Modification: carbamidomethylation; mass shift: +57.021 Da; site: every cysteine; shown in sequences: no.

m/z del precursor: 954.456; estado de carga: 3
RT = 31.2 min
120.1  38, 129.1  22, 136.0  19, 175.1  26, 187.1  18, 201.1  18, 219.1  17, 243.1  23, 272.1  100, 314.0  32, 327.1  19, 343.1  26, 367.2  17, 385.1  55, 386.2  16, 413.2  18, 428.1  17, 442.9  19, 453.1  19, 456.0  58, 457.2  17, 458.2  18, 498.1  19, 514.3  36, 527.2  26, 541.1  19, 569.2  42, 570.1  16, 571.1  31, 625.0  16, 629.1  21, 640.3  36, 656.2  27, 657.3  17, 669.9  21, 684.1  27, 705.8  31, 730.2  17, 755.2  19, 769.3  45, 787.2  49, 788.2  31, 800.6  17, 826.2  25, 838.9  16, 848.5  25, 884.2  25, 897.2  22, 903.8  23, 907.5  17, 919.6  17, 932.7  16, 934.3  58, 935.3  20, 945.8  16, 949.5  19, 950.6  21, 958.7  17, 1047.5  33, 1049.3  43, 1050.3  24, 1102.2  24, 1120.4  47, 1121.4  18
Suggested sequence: AAIEALAEPTDEQLAAM(ox)ADFGTDELPR
Match confidence: confident
Alternative assignments: n/a
Modifications: oxidation on M17; Molecular formula: C122H193N31O46S; Theoretical neutral mass: 2860.3437 Da; Matched intensity: 52%; Cleavages seen: 14 of 26; From protein: Protein asunder (Asun, Q9VEX5); Position in protein: 138-164; Protein's organism: Drosophila melanogaster; Precursor neutral mass: 2860.346 Da
Peak labels:
175.1 → y1+
272.1 → y2+
514.3 → y4+
629.1 → y5+
730.2 → y6+
787.2 → y7+
934.3 → y8+
1049.3 → y9+
1120.4 → y10+
705.8 → y13++
1047.5 → y19++
456.0 → b5+
569.2 → b6+
640.3 → b7+
769.3 → b8+
428.1 → a5+
385.1 → b4+ or y3+
120.1 → Imm-F
457.2 → b5+ isotope
570.1 → b6+ isotope
788.2 → y7+ isotope
935.3 → y8+ isotope
1050.3 → y9+ isotope
1121.4 → y10+ isotope

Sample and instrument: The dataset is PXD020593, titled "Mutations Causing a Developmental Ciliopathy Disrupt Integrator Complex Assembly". Organisms in this study: Drosophila melanogaster and Homo sapiens. Digestion was done with trypsin. The instrument in this experiment was Orbitrap Fusion. MS2 resolution: low (0.5 m/z tolerance).